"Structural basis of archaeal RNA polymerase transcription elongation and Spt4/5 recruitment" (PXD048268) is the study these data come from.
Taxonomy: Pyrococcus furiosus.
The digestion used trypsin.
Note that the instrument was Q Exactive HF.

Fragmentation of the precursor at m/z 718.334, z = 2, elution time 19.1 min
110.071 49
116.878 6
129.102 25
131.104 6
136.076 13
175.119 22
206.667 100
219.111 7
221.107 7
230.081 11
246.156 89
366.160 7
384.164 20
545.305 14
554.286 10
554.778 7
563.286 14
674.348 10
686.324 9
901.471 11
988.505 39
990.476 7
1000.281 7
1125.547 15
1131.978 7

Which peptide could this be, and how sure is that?
#1 YM(+15.99)HSQVELADAR [99%]

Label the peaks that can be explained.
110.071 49 imm(H)
116.878 6 ?
129.102 25 ?
131.104 6 ?
136.076 13 imm(Y)
175.119 22 y1+
206.667 100 ?
219.111 7 ?
221.107 7 ?
230.081 11 ?
246.156 89 y2+
366.160 7 ?
384.164 20 b3-CH4SO+
545.305 14 y5+
554.286 10 y10-H2O++
554.778 7 y10-NH3++
563.286 14 y10++
674.348 10 y6+
686.324 9 ?
901.471 11 y8+
988.505 39 y9+
990.476 7 ?
1000.281 7 ?
1125.547 15 ?
1131.978 7 ?

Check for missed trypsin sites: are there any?
None were missed.

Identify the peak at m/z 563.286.
For m/z 563.286, the assignment is y10++: the last 10 residues (HSQVELADAR), charge 2+.

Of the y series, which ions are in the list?
y1, y2, y5, y6, y8, y9 and y10.